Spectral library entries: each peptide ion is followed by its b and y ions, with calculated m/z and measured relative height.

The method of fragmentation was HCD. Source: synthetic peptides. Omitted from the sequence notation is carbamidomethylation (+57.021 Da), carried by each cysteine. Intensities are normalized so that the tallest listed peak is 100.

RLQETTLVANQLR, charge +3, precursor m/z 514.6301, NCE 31
175.119 16 y1
288.203 8 y2
301.174 3 y5++
314.674 3 b5++
350.709 4 y6++
365.198 12 b6++
398.251 1 b3
416.262 7 y3
421.740 5 b7++
471.274 2 b8++
527.294 1 b4
530.305 41 y4
601.342 100 y5
628.341 18 b5
684.386 2 b12++
700.410 57 y6
729.389 34 b6
813.494 11 y7
842.473 41 b7
914.542 3 y8
941.541 5 b8

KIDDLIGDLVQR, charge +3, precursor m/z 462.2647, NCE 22
175.119 5 y1
201.627 3 y3++
258.169 8 y4++
293.166 1 b5++
303.178 26 y2
315.682 3 y5++
344.193 7 y6++
349.708 6 b6++
357.213 2 b3
378.219 3 b7++
400.735 5 y7++
402.246 49 y3
435.732 3 b8++
472.240 8 b4
492.274 2 b9++
515.330 19 y4
585.324 100 b5
630.357 15 y5
687.378 91 y6
698.408 19 b6
755.430 4 b7
800.462 2 y7
870.457 28 b8
983.541 8 b9

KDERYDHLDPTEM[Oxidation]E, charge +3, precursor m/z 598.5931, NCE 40
148.060 49 y1
244.129 10 b2
295.096 27 y2
404.185 7 b6++
472.715 43 b7++
529.257 21 b8++
586.770 100 b9++
635.297 8 b10++
685.820 7 b11++
692.336 2 b5
750.342 5 b12++
807.363 27 b6
944.422 17 b7
1057.506 5 b8
1172.533 22 b9